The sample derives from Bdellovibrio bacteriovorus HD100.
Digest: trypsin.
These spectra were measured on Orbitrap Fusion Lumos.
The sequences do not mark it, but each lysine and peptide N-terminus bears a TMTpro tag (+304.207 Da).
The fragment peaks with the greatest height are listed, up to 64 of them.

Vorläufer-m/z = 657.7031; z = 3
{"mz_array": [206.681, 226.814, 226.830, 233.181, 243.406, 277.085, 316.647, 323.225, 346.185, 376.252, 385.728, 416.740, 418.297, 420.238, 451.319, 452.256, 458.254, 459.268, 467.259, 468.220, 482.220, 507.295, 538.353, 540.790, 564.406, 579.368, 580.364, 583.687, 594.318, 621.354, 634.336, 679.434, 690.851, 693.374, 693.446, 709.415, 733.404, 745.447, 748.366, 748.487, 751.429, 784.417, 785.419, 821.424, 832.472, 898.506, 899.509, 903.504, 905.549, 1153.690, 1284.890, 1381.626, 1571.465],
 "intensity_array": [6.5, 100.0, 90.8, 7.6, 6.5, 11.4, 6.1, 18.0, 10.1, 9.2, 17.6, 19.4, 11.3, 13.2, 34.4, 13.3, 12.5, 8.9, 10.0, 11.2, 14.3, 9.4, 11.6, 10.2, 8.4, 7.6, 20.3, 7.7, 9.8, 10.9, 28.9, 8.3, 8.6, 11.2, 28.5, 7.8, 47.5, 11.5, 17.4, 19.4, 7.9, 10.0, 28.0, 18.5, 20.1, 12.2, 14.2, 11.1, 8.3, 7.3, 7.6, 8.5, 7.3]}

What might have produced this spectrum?
- DDVVVAM[Oxidation]EVLEK	99%

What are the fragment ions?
{"b1": 420.238, "y1": 451.319, "y2": 580.364, "b3": 634.336, "y3": 693.446, "b4": 733.404, "b5": 832.472, "b6": 903.504}
Likely co-fragmented peptide: AFVSHSFWNDANQGASFIGNR, charge 4, m/z 658.08; its peaks: y3 346.185, y4 459.268, b4 709.415, y8 821.424